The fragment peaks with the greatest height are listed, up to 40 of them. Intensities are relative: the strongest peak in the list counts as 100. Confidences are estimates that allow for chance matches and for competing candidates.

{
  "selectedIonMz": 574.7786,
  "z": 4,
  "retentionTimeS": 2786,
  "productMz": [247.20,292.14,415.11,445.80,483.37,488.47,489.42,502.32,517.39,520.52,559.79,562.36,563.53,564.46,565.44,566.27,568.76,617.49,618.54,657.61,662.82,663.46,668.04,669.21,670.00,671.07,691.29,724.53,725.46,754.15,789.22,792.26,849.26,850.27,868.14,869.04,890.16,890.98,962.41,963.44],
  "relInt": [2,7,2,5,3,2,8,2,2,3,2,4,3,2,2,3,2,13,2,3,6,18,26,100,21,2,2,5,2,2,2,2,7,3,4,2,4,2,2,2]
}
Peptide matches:
  YKPESDELTAEKITEFCHR (high)
Modifications: none
Chemical formula: C100H154N26O34S
Mass error: +0.5 ppm
Bonds covered: 8 of 18
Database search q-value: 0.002
Taxon: Mus musculus
Precursor neutral mass: 2295.085 Da
Order not fixed by the main ion series: Y1-K2, P3-E4, S5-E7, A10-I13, F16-R19
Explained peaks: {"b2": 292.14, "y4": 562.36, "y10^2": 617.49, "y17-NH3^3 or y17-H2O^3": 663.46, "y11^2": 668.04, "y17^3": 669.21, "y5": 691.29, "y12^2": 724.53, "y6": 792.26, "b7": 849.26, "b7 13C": 850.27, "b15^2": 868.14, "y15^2": 890.16, "b8": 962.41}

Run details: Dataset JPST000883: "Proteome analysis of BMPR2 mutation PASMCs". The sample under study is from Mus musculus. Digestion enzyme: trypsin. Mass spectrometer used: Orbitrap Fusion ETD. Fragments were measured at unit resolution, so match them within 0.5 m/z.